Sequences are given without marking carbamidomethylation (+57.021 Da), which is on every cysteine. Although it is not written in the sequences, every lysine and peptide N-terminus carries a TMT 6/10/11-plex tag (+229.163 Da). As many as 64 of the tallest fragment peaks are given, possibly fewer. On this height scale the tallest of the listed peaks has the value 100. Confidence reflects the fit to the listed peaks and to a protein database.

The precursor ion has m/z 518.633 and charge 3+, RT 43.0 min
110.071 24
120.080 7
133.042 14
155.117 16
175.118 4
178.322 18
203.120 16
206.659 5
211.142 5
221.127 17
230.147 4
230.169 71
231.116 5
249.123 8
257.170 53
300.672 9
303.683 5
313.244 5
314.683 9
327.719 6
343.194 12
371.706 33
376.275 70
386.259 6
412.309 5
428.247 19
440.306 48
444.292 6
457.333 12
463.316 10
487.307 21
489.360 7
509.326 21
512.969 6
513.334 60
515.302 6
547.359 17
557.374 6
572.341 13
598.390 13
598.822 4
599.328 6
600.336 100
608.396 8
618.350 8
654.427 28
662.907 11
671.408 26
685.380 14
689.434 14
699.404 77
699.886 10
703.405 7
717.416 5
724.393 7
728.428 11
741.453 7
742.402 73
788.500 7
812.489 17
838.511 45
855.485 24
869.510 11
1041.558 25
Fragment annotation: 376.275 is y(1); 513.334 is y(2); 257.170 is y(2)(2+); 314.683 is y(3)(2+); 685.380 is y(4); 343.194 is y(4)(2+); 742.402 is y(5); 371.706 is y(5)(2+); 855.485 is y(6); 428.247 is y(6)(2+); 440.306 is b(2); 600.336 is b(3); 699.404 is b(4); 812.489 is b(5); 869.510 is b(6); 1041.558 is b(8); 724.393 is y(5)-18; 412.309 is a(2); 572.341 is a(3); 671.408 is a(4); 110.071 is imm. H; 133.042 is imm. C(cam); 230.169 is cleaved tag
Peptide: PLCVIGGDHK
Match probability: 0.99
Intensity explained: 65%
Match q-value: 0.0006
Protein's organism: Homo sapiens
Peptide ends: one end was not made by the enzyme
Order not fixed by the main ion series: P1-L2

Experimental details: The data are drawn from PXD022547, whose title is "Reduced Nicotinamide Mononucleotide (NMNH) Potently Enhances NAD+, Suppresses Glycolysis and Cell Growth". Source organism: Homo sapiens. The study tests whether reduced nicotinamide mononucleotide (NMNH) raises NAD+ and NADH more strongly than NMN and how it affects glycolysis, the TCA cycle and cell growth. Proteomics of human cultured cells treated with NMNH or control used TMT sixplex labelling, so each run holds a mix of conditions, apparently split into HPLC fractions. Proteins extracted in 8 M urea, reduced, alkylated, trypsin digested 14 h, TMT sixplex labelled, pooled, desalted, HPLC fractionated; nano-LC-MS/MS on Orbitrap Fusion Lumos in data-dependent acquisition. Conditions of this sample: material: cultured cells. Peptides were produced with trypsin as the protease. Measured on Orbitrap Fusion Lumos (HCD).